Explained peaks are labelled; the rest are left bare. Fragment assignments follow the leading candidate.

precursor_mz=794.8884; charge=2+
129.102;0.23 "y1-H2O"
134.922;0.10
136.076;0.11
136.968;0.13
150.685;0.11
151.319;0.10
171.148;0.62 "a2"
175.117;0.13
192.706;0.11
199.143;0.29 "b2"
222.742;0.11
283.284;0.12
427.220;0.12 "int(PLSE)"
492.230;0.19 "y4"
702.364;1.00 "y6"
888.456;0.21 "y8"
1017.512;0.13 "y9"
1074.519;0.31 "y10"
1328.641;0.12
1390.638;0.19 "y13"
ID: VVDSNGESVPLSEEK
Probability: 0.90
Backbone bonds with an ion: 6 of 14
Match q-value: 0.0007
Precursor neutral mass: 1587.762 Da

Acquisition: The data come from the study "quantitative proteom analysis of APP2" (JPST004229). Species of origin: Arabidopsis thaliana. Proteolysis was carried out with trypsin. Instrument used: Orbitrap Exploris 480. Fragmentation used: HCD.